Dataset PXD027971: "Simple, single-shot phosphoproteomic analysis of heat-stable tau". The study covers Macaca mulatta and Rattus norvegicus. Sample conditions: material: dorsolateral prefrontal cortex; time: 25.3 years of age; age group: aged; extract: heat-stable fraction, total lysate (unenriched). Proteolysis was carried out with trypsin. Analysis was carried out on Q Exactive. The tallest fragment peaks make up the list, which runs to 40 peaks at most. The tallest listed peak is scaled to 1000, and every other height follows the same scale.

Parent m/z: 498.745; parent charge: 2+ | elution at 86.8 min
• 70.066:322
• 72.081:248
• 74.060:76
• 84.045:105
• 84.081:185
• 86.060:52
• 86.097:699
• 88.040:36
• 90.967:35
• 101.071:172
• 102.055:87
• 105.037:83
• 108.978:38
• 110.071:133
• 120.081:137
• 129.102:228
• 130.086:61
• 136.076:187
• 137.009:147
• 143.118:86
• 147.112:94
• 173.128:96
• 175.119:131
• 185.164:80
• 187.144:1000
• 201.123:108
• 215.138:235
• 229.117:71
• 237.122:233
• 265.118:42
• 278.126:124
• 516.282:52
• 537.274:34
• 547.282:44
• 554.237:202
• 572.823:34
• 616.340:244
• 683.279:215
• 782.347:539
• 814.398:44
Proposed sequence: TIVEFECR
Match probability: 0.99
Alternative assignments: none
Modifications: none; Elemental formula: C43H69N11O14S; Calculated mass: 995.4746 Da; Precursor neutral mass: 995.475 Da; Order not shown by the fragments: T1-I2, F5-E6
Ions assigned: y1 (175.119), y2 (278.126), y4 (554.237), y5 (683.279), y6 (782.347), b2 (215.138), a1 (74.060), a2 (187.144), VE-CO internal (201.123), VE internal (229.117), immonium V (72.081), immonium E-H2O (84.045), immonium L/I (86.097), immonium E (102.055), immonium F (120.081)